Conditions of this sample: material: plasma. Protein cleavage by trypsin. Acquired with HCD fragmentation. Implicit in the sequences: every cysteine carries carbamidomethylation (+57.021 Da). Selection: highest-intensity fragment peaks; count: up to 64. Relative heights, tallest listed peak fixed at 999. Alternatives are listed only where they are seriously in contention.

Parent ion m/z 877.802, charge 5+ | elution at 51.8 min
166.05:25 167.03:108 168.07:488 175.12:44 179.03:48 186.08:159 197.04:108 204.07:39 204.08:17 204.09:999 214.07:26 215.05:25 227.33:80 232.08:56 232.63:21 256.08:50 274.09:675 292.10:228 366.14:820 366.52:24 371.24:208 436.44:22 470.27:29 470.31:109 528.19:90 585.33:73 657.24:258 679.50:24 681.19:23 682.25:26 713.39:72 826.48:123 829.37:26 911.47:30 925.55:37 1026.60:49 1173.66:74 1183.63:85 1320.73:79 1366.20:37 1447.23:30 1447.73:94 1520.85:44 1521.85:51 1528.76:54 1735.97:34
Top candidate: VSNQTLSLFFTVLQDVPVR carrying about 2222 Da of N-glycan of unsettled composition
Confidence: very likely
Other contenders: none close
Assignments: 204.09 -> oxonium HexNAc; 366.14 -> oxonium HexHexNAc; 274.09 -> oxonium NeuAc-H2O; 168.07 -> oxonium HexNAc-2H2O; 657.24 -> oxonium HexHexNAcNeuAc; 292.10 -> oxonium NeuAc; 371.24 -> y3; 186.08 -> oxonium HexNAc-H2O; 826.48 -> y7; 470.31 -> y4; 1447.73 -> Y4^2 isotope; 528.19 -> oxonium Hex2HexNAc; 1183.63 -> Y1^2; 1320.73 -> y11; 1173.66 -> y10; 585.33 -> y5; 713.39 -> y6; 1521.85 -> y13 isotope; 1026.60 -> y9; 175.12 -> y1; 1520.85 -> y13; 1366.20 -> Y3^2; 925.55 -> y8; 1447.23 -> Y4^2